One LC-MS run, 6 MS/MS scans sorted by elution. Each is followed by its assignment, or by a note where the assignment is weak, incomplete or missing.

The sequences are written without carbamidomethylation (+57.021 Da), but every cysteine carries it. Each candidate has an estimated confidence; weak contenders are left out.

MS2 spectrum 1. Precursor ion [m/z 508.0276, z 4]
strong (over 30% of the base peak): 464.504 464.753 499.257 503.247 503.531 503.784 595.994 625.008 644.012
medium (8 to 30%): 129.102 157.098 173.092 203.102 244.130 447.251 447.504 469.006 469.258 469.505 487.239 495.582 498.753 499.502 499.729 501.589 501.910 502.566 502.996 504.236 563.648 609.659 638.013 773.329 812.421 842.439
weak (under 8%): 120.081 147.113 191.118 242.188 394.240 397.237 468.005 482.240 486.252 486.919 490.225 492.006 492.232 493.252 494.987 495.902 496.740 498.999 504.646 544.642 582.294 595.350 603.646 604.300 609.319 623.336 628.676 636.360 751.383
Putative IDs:
1. VGSPGPHAHPPLPKRPPCK (90%)
Elemental formula: C91H145N29O22S
Calculated monoisotopic mass: 2028.0840 Da
Backbone bonds with an ion: 7 of 18
Identified fragments:
mz,ion
147.113,y1
595.350,y10^2
397.237,y10^3
544.642,y14^3
563.648,y15^3
595.994,y16^3
447.251,y16^4
625.008,y17^3
469.006,y17^4
644.012,y18^3
157.098,b2
244.130,b3
129.102,a2
503.531,parent-H2O^4
447.504,y16^4 iso1
469.258,y17^4 iso1
469.505,y17^4 iso2
503.784,parent-H2O^4 iso1

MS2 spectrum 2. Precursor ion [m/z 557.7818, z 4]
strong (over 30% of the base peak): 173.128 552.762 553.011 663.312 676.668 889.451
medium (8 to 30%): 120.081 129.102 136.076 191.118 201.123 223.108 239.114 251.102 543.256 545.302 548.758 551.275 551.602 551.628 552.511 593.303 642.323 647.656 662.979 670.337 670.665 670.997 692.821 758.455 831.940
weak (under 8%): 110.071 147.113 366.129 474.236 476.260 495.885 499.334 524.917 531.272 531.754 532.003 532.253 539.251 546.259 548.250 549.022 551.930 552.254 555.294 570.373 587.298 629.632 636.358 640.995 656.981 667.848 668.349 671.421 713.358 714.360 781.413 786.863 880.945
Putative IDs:
1. SISYDTNLQTHQRIHTGEK (90%)
Elemental formula: C94H150N30O33
Calculated monoisotopic mass: 2227.0982 Da
Backbone bonds with an ion: 8 of 18
Identified fragments:
mz,ion
147.113,y1
667.848,y11^2
781.413,y13^2
831.940,y14^2
889.451,y15^2
593.303,y15^3
647.656,y16^3
676.668,y17^3
714.360,y18^3
201.123,b2
129.102,y1-H2O
880.945,y15-NH3^2
173.128,a2
366.129,internal-SYD
110.071,H immonium
136.076,Y immonium
668.349,y11^2 iso1

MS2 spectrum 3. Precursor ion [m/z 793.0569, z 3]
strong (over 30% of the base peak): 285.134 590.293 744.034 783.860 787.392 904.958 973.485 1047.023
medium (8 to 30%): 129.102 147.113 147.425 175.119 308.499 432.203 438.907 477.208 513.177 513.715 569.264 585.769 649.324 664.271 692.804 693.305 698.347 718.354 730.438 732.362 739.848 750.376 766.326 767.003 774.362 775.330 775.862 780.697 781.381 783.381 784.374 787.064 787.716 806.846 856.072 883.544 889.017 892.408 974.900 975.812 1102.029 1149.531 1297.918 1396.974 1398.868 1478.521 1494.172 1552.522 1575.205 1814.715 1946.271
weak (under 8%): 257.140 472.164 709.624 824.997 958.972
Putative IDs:
1. FHFHGQYYTTETAVNLRHR (60%)
Identified fragments:
mz,ion
175.119,y1
904.958,y15^2
973.485,y16^2
649.324,y16^3
1047.023,y17^2
698.347,y17^3
744.034,y18^3
285.134,b2
432.203,b3
569.264,b4
1102.029,b18^2
257.140,a2
787.064,parent-H2O^3

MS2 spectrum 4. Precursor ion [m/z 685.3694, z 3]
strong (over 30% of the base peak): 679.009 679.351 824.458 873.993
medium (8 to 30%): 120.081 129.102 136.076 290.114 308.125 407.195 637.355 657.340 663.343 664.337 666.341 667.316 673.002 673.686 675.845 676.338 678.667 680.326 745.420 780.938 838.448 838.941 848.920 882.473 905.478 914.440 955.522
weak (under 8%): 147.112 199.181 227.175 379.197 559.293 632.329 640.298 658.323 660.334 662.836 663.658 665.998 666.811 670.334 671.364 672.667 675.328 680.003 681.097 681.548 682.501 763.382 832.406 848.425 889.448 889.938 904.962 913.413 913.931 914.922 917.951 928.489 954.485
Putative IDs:
1. GSYVSAFRPVVKDTESIAK (90%)
Elemental formula: C92H148N24O29
Calculated monoisotopic mass: 2053.0844 Da
Backbone bonds with an ion: 7 of 18
Identified fragments:
mz,ion
147.112,y1
763.382,y7
745.420,y13^2
780.938,y14^2
824.458,y15^2
873.993,y16^2
955.522,y17^2
308.125,b3
407.195,b4
954.485,b18^2
129.102,y1-H2O
290.114,b3-H2O
637.355,b12-H2O^2
379.197,a4
120.081,F immonium
136.076,Y immonium

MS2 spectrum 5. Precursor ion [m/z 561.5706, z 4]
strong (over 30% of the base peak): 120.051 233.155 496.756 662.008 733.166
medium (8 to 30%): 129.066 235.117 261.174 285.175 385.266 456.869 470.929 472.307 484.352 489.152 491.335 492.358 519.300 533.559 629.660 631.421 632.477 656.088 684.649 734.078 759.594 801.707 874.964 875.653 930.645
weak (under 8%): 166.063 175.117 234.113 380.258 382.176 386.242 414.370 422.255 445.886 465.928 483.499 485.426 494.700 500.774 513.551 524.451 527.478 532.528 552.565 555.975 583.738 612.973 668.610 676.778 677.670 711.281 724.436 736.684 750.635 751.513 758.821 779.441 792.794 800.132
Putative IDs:
1. LFPHFHPPNLIGNKFVPLR (60%)
Identified fragments:
mz,ion
175.117,y1
386.242,y10^3
724.436,y13-NH3^2

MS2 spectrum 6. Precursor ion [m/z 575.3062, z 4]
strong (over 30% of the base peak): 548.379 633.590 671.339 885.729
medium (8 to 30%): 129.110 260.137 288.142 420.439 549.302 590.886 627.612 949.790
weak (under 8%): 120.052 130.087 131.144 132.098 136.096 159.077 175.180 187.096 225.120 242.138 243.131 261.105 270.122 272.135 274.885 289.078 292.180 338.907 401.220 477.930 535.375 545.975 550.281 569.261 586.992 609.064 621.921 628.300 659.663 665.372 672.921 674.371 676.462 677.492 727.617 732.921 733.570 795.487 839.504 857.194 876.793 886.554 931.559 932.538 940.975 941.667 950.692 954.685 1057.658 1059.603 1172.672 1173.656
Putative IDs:
1. TWLQGGARVIFDDYKPYLR (60%)
Identified fragments:
mz,ion
401.220,b3
940.975,y16-NH3^2
270.122,b2-H2O
569.261,b5-NH3
260.137,a2

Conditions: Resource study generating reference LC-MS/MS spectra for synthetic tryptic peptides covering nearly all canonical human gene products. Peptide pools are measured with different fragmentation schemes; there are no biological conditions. The sample: run type: standard. Peptide fragmentation: HCD. Material: synthetic peptides.